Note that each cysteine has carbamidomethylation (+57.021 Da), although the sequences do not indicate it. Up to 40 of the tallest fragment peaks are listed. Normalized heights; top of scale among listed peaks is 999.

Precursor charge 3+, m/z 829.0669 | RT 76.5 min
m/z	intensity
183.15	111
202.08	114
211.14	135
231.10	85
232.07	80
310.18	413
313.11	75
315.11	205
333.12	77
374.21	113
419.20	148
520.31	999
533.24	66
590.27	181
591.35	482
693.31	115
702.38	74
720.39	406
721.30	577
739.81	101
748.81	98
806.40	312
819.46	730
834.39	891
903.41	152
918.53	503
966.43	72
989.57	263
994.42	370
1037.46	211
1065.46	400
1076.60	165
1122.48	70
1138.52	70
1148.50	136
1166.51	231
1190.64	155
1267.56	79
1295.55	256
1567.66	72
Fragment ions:
183.15	int PI-28
202.08	int NS
211.14	int PI
231.10	int TE
232.07	int CA
310.18	y2
315.11	int CAT-18
333.12	int CAT
374.21	int PIY
419.20	b3
520.31	y4
533.24	b4
590.27	b5
591.35	y5
702.38	y6-18
720.39	y6
739.81	b13-18^2
748.81	b13^2
806.40	a7
819.46	y7
834.39	b7
918.53	y8
966.43	a8
989.57	y9
994.42	b8
1037.46	a9
1065.46	b9
1076.60	y10
1138.52	a10
1148.50	b10-18
1166.51	b10
1190.64	y11
1267.56	a11
1295.55	b11
1567.66	b14
Peptide call: RFDNGMICATENSAVVEAPIYK, 99%
Matched intensity: 90% | Backbone bonds with an ion: 16 of 21 | Source protein: Aldehyde-alcohol dehydrogenase (adhE, A0AAX1K2M4) | Position in protein: 250-271 | Species: Streptococcus mutans | Precursor neutral mass: 2484.179 Da | Stretches of unproven order: R1-D3, M6-I7, P19-I20, Y21-K22

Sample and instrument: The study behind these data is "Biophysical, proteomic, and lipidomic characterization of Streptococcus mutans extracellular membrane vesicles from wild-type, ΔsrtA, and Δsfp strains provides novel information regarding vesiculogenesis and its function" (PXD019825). The specimen is from Streptococcus mutans serotype C. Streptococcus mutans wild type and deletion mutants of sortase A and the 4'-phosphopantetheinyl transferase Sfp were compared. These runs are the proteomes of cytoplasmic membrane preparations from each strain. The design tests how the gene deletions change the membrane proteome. Sample conditions: material: cytoplasmic membrane; medium: Terleckyj defined medium; genotype: srtA deletion. The peptides result from digestion with trypsin. Analysis was carried out on Q Exactive HF.